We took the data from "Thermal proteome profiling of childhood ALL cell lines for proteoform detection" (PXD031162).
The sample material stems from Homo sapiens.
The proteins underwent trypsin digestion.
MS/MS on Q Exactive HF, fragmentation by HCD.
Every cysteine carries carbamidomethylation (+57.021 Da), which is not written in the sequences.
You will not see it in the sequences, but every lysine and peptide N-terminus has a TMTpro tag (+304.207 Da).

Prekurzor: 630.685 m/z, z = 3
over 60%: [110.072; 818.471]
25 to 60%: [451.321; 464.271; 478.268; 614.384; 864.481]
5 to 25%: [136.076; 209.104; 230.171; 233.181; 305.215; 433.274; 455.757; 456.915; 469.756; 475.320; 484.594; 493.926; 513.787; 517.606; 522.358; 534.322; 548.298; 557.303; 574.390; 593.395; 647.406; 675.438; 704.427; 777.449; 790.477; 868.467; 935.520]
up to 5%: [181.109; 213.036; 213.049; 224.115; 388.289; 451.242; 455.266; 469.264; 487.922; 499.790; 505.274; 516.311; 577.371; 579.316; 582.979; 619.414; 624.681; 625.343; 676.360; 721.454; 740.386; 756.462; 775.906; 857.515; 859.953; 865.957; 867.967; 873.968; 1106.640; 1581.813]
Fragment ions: 110.072: immonium H, 136.076: immonium Y, 181.109: internal HA-CO, 209.104: internal HA, 305.215: tag ion, 433.274: b1, 451.321: y1, 469.264: b6-H2O++, 469.756: b6-NH3++, 478.268: b6++, 505.274: b7-NH3++, 513.787: b7++, 516.311: b2-H2O, 534.322: b2, 548.298: b8-H2O++, 557.303: b8++, 614.384: y2, 619.414: a3, 624.681: p-H2O+++, 647.406: b3, 704.427: b4, 777.449: y3, 790.477: a5, 818.471: b5, 864.481: y4, 935.520: y5
Match: QTIGNHASYYK
Est. probability: 99%
Elemental formula: C73[13C]14H134N18[15N]4O24 | Monoisotopic mass: 1889.0292 Da | Cleavages seen: 10 of 10 | Neutral mass: 1889.033 Da | Specificity: one end was not made by the enzyme